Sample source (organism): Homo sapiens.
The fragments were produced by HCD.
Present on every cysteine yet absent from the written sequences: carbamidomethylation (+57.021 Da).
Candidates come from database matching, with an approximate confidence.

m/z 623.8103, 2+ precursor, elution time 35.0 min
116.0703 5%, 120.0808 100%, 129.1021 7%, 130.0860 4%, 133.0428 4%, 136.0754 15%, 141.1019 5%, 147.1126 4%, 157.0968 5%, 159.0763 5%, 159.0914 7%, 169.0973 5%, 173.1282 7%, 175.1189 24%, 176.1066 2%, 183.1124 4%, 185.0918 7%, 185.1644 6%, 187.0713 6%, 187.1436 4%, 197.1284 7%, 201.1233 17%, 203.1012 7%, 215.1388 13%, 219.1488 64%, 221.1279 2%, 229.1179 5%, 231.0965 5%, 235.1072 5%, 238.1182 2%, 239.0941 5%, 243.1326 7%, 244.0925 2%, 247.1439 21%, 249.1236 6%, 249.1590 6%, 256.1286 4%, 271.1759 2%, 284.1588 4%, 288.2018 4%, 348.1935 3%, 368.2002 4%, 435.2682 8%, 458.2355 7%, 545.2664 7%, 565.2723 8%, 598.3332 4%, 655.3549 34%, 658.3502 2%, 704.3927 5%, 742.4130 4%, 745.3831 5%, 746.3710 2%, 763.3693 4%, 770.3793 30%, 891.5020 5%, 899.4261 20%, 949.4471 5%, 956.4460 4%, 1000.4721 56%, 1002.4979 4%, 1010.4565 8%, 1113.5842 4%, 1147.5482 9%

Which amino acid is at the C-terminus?
That is arginine (R).

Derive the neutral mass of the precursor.
The value is 1245.606 Da, the product of (m/z − 1.00728) and 2.

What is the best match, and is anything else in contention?
VFTEDGYFLR
Assignment confidence: 0.99
Could also be: -

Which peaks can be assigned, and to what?
120.0808,imm(F)
136.0754,imm(Y)
175.1189,y(1)
203.1012,int. TE-CO
219.1488,a(2)
221.1279,int. FT-CO
231.0965,int. TE
247.1439,b(2)
249.1236,int. FT
271.1759,y(2)-NH3
288.2018,y(2)
348.1935,b(3)
435.2682,y(3)
565.2723,y(9)-H2O^2
598.3332,y(4)
655.3549,y(5)
770.3793,y(6)
899.4261,y(7)
1000.4721,y(8)
1147.5482,y(9)